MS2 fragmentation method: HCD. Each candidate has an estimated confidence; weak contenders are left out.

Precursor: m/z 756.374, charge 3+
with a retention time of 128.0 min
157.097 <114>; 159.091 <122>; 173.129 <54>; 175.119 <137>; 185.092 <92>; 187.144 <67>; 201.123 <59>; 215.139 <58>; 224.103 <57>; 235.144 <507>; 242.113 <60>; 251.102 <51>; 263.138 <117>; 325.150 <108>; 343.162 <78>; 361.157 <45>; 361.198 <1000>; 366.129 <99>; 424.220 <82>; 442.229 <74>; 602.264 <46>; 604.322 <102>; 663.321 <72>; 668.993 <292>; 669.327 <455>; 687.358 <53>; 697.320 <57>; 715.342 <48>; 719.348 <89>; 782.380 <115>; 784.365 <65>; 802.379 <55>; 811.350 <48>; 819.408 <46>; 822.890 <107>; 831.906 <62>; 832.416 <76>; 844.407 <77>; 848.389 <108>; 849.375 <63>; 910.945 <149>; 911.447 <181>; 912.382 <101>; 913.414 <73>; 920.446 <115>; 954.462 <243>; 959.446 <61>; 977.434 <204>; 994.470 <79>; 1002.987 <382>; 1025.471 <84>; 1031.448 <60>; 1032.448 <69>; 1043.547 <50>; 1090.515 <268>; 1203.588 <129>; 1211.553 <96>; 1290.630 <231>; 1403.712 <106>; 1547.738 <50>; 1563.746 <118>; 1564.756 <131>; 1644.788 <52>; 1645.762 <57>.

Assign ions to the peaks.
- y_1+, 175.119
- y_2+, 361.198
- y_4+, 604.322
- y_5+, 719.348
- y_6+, 848.389
- y_7+, 977.434
- y_8+, 1090.515
- y_10+, 1290.630
- y_11+, 1403.712
- y_12+, 1563.746
- y_12++, 782.380
- y_13++, 831.906
- y_15++, 910.945
- y_16++, 954.462
- y_17++, 1002.987
- y_17+++, 668.993
- b_2+, 263.138
- y_17-NH3++, 994.470
- b_15-H2O+, 1645.762
- a_2+, 235.144
- int(PS-CO), 157.097
- int(TV-CO), 173.129
- int(PS), 185.092
- int(TV), 201.123
- int(PSG-H2O), 224.103
- int(PSG), 242.113
- int(PSGT), 343.162
- int(PSGTV), 442.229
- int(PSGTVC[Carbamidomethyl]), 602.264
- imm. W, 159.091
- y_17+++ M+1, 669.327
- y_15++ M+1, 911.447
- y_12+ M+1, 1564.756

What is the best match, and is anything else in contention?
  VYPSGTVC[Carbamidomethyl]LSILEEDKDWR | 99%